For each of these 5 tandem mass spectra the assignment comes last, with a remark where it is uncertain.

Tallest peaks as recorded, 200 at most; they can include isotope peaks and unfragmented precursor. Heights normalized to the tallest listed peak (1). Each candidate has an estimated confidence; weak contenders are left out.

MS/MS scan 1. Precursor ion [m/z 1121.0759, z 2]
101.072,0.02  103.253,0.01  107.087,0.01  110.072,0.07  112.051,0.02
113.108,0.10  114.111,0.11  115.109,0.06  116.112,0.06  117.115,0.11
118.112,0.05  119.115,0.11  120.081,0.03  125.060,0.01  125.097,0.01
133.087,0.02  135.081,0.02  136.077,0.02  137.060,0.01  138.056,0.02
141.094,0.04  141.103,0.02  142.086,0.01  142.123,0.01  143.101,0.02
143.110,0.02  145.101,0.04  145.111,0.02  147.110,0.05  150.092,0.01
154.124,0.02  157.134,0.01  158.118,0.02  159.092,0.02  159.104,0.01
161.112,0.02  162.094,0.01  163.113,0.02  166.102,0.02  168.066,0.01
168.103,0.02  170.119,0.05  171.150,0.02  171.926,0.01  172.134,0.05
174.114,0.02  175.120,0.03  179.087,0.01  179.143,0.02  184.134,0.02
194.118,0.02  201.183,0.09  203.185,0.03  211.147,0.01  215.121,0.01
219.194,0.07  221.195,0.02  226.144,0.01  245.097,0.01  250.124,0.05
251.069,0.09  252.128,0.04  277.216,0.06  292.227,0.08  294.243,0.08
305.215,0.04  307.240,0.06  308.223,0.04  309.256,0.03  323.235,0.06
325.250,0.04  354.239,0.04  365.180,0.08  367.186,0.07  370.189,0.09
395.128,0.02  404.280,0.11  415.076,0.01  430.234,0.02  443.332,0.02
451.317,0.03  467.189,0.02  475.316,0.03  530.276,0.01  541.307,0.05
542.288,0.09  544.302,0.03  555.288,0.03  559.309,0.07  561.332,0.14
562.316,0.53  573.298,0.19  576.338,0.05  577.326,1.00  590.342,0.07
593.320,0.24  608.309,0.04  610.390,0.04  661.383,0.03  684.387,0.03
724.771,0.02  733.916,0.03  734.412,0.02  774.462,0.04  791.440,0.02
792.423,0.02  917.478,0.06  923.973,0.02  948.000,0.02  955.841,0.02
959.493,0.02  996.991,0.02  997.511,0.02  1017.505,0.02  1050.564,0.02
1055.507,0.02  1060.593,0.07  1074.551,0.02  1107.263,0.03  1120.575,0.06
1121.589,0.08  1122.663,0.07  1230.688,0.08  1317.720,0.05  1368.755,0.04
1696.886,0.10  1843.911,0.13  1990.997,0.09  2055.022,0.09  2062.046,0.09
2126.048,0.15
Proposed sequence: [+304.2054]-VADALTNAVAHVDDMPNAL
Assignment confidence: likely, 70%
Competing matches: -
Neutral mass: 2240.137 Da
Assigned peaks:
Imm-H: 110.072
reporter ion: 113.108
reporter ion: 114.111
reporter ion: 115.109
reporter ion: 116.112
reporter ion: 117.115
reporter ion: 118.112
reporter ion: 119.115
cleaved tag: 305.215
b1: 404.280
b2: 475.316
b3: 590.342
b4: 661.383
b11++: 684.387
b12++: 733.916
b12++ M+1: 734.412
b5: 774.462
b13++: 791.440
b8: 1060.593
b10: 1230.688
b14: 1696.886

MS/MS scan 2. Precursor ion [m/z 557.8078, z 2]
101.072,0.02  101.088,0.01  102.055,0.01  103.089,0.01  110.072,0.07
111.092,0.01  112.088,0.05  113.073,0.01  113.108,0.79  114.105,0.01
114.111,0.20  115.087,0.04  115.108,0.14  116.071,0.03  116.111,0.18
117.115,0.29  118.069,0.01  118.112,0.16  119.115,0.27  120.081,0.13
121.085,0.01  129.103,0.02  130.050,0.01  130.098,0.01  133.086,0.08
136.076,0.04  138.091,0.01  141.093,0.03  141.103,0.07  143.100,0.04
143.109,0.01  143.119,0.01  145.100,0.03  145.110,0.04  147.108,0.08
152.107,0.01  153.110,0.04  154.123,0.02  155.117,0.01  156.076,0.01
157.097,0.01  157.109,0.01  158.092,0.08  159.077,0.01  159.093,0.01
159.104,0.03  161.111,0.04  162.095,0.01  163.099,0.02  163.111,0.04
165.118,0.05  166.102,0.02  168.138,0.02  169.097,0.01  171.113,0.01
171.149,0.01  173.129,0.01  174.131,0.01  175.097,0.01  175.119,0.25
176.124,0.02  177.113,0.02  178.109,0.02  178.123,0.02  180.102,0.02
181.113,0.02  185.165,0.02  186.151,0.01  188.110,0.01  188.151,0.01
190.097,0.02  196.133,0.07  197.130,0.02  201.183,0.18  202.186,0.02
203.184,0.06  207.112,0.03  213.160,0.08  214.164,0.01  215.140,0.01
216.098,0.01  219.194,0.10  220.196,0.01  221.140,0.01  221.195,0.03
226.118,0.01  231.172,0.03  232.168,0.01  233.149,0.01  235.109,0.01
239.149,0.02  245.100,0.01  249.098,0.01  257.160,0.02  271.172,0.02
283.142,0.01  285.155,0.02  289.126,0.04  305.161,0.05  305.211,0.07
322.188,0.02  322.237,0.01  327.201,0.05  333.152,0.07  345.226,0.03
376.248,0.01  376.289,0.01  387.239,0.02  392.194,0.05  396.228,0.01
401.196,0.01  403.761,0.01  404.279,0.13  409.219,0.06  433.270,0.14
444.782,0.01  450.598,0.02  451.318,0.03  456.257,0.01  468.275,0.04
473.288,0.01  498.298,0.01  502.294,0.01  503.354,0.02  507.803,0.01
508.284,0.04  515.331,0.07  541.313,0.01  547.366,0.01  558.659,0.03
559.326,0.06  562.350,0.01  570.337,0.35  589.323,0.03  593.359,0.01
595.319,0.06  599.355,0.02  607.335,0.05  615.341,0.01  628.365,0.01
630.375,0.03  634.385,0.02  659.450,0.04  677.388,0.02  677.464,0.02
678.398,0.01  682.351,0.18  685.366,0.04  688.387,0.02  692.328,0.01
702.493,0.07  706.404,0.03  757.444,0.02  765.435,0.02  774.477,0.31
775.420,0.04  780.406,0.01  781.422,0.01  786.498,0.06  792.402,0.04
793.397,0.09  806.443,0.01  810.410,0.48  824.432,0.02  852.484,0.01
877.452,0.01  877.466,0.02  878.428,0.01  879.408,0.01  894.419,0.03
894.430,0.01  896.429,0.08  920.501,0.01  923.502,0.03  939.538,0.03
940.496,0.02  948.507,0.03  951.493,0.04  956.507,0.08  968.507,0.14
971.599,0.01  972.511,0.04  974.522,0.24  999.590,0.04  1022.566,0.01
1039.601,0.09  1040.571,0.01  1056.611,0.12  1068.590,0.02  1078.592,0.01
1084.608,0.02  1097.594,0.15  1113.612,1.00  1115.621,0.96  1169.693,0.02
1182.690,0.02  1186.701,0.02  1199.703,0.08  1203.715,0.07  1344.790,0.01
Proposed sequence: [+304.2054]-QSSVSFR
Assignment confidence: probable, 90%
Competing matches: -
PTMs: an iTRAQ 8-plex tag on the N-terminus | Explained intensity: 29% | Neutral mass: 1113.601 Da
Assigned peaks:
Imm-Q: 101.072
Imm-R-NH3: 112.088
reporter ion: 113.108
reporter ion: 114.105
reporter ion: 114.111
reporter ion: 115.108
reporter ion: 116.111
reporter ion: 117.115
reporter ion: 118.112
reporter ion: 119.115
y1-H2O: 157.109
y1-NH3: 158.092
y1: 175.119
y1 M+1: 176.124
y2-NH3: 305.161
cleaved tag: 305.211
y2: 322.188
y3-NH3: 392.194
y3: 409.219
b1: 433.270
b2-H2O: 502.294
y4: 508.284
b3-H2O: 589.323
y5: 595.319
b3: 607.335
y6: 682.351
b4-H2O: 688.387
b4: 706.404
b5-H2O: 775.420
b6: 940.496

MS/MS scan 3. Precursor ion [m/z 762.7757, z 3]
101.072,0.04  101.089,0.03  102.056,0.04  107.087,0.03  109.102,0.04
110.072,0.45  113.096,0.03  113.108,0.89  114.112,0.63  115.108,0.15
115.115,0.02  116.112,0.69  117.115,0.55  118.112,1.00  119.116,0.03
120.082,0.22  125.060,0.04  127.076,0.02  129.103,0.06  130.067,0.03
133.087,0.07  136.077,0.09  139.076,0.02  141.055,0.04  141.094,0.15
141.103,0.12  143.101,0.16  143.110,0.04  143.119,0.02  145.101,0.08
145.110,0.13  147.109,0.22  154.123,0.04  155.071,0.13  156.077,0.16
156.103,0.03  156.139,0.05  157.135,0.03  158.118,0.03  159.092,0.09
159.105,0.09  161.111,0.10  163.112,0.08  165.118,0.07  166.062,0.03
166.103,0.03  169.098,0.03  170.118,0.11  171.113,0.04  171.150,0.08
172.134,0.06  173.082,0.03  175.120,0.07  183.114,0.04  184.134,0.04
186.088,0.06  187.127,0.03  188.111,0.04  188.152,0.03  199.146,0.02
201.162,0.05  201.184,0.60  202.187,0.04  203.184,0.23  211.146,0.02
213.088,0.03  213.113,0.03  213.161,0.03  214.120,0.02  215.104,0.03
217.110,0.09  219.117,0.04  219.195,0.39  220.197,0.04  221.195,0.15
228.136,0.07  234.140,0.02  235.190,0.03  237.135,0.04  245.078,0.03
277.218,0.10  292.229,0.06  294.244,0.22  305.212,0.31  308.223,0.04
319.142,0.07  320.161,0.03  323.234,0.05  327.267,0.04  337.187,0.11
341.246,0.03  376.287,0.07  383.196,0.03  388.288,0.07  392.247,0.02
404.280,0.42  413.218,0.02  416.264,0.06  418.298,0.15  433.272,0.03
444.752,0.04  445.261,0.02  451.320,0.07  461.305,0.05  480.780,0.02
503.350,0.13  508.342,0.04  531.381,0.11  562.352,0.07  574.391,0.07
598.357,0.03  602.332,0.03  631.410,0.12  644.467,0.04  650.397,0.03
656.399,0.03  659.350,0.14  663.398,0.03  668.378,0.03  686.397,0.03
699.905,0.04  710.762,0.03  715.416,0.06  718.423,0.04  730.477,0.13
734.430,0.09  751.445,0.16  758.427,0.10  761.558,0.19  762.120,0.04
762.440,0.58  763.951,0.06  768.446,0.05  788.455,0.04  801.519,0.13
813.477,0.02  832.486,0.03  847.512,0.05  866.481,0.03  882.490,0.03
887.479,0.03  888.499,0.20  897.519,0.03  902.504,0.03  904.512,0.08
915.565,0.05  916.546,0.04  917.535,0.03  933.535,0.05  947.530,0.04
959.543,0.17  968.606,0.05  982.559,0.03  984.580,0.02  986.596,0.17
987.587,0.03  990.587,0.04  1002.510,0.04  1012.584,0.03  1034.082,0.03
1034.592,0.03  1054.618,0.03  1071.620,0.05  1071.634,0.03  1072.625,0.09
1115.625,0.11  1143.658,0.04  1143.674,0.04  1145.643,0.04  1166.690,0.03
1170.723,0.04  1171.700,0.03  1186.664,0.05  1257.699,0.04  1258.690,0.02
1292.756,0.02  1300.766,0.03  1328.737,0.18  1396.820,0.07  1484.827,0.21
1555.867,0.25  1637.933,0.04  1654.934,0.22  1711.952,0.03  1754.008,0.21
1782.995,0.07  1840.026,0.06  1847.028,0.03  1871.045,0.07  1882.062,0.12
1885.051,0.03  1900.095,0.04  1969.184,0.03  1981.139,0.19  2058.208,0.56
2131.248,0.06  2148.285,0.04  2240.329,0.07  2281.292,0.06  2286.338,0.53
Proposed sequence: no peptide assigned
Neutral mass: 2285.305 Da

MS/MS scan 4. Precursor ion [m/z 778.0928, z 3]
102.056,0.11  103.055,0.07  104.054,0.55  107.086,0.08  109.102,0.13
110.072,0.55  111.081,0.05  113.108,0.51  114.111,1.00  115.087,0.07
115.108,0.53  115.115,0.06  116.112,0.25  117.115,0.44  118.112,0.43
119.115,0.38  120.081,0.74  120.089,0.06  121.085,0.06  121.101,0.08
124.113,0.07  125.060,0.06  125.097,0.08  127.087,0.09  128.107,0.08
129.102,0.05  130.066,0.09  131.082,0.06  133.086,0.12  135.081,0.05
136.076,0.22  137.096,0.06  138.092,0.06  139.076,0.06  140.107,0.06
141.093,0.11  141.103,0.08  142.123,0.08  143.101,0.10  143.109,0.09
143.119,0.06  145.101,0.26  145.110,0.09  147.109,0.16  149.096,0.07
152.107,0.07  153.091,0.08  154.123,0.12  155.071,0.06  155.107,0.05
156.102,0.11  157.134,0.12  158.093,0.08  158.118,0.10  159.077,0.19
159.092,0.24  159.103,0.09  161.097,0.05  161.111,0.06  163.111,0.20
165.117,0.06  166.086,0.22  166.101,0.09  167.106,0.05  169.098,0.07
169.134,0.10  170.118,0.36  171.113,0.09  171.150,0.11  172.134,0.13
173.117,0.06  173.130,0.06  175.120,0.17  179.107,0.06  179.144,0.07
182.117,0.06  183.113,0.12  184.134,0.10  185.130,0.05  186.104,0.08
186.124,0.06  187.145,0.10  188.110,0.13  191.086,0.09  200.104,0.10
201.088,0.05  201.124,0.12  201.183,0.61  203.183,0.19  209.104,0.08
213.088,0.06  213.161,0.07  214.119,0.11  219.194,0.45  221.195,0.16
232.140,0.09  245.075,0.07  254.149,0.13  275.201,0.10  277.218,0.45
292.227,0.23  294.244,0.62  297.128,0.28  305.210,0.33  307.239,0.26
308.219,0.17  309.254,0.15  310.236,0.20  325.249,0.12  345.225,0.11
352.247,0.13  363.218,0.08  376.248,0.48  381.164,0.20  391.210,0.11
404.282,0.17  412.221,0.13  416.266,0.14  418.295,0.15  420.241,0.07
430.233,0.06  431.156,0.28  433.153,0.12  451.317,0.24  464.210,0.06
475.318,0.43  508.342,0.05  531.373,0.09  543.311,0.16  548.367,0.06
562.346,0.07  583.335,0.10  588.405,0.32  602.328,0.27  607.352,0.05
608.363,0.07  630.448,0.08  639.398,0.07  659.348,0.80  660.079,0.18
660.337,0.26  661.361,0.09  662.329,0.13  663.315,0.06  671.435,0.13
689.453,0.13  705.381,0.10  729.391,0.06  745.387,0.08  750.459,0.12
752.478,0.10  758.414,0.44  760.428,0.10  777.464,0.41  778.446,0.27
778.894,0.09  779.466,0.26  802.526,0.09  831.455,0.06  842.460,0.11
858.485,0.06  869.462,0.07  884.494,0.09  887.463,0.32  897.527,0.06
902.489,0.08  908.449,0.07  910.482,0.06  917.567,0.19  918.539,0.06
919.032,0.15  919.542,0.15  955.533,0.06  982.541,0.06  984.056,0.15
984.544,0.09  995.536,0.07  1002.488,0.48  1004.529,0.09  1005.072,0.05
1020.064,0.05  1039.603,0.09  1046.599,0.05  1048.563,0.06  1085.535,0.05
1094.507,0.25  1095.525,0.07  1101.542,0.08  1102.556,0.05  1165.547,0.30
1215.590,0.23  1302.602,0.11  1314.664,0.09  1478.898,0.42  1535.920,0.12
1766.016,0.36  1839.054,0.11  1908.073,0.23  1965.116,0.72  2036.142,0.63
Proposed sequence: [+304.2054]-AVLTIDEK[+304.2054]GTEAAGAMF
Assignment confidence: confident, 99%
Competing matches: -
PTMs: an iTRAQ 8-plex tag on the N-terminus and an iTRAQ 8-plex tag on K8 | Explained intensity: 30% | Neutral mass: 2331.257 Da
Assigned peaks:
Imm-E: 102.056
Imm-M: 104.054
reporter ion: 113.108
reporter ion: 114.111
reporter ion: 115.108
reporter ion: 115.115
reporter ion: 116.112
reporter ion: 117.115
reporter ion: 118.112
reporter ion: 119.115
reporter ion: 121.101
y1: 166.086
internal AAG: 200.104
y2: 297.128
cleaved tag: 305.210
b1: 376.248
b2: 475.318
b3: 588.405
b4-H2O: 671.435
b4: 689.453
b5: 802.526
b6: 917.567
b12++: 919.032
b12++ M+1: 919.542
b7: 1046.599
b8: 1478.898
b9: 1535.920
b11: 1766.016
b13: 1908.073
b14: 1965.116
b15: 2036.142

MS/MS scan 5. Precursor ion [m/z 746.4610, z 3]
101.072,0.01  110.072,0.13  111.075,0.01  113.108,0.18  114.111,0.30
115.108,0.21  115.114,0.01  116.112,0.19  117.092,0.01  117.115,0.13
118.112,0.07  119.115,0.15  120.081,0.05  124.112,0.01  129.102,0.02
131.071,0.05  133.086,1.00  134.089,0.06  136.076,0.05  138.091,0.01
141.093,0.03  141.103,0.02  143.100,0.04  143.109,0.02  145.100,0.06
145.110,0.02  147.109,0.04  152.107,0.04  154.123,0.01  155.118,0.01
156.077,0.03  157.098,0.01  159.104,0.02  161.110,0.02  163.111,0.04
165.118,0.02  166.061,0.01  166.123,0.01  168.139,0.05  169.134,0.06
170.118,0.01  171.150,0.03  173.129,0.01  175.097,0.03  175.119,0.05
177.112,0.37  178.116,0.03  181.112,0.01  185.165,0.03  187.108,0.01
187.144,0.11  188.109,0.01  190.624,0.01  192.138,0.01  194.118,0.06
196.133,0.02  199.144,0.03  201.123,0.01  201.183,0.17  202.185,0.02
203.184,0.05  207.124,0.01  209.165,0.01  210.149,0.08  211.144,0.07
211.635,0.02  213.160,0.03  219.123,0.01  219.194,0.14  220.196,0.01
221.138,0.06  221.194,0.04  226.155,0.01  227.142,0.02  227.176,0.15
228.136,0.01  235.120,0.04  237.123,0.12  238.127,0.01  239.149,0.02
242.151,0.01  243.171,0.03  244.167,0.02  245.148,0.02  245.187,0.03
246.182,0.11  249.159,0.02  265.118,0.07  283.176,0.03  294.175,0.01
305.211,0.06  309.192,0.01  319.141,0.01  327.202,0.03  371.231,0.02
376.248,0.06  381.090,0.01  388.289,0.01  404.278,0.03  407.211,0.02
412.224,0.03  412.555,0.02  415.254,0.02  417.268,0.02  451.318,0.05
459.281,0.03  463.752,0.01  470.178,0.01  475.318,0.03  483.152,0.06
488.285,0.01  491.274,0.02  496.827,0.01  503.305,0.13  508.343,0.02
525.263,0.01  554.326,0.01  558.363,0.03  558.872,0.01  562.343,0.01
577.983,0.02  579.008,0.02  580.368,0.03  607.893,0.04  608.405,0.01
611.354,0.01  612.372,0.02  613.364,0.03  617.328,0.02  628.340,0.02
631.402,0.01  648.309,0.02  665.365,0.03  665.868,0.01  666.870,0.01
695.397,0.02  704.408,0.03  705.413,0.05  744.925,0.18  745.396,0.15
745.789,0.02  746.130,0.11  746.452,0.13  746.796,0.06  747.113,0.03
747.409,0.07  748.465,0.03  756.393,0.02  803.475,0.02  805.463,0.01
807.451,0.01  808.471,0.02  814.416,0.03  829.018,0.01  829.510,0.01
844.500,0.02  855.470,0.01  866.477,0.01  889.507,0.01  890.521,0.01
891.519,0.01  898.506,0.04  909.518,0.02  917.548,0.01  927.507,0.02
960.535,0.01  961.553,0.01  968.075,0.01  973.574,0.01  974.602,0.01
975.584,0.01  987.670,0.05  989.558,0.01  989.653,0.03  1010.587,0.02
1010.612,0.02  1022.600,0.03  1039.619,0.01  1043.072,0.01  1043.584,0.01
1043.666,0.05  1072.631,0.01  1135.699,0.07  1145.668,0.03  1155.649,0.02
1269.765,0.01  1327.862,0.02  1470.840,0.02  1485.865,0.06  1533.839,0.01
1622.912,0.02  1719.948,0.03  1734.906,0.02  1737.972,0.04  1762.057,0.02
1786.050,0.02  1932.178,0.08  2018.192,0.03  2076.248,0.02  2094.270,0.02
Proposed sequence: [+304.2054]-AVHK[+304.2054]AVLTIDEK[+304.2054] as its M+1 isotope
Assignment confidence: likely, 80%
Competing matches: -
Neutral mass: 2236.361 Da (M+1 peak)
Assigned peaks:
Imm-H: 110.072
Imm-H M+1: 111.075
reporter ion: 113.108
reporter ion: 114.111
reporter ion: 115.108
reporter ion: 115.114
reporter ion: 116.112
reporter ion: 117.115
reporter ion: 118.112
reporter ion: 119.115
cleaved tag: 305.211
b1: 376.248
y1: 451.318
b2: 475.318
b5++: 558.363
y2-H2O: 562.343
y2: 580.368
b6++: 607.893
b3: 612.372
y3: 695.397
prec+++: 746.130
y4: 808.471
b10++: 829.018
y5-H2O: 891.519
y5: 909.518
y6: 1022.600
b7: 1327.862
y10: 1762.057
b11: 1786.050

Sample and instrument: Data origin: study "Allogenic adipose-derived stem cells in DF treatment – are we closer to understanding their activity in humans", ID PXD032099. This one is from Homo sapiens. Digestion protease: trypsin. The mass spectrometer used for acquisition was Q Exactive. Multiply charged fragments may be listed at their singly charged m/z, since the data were charge-deconvoluted.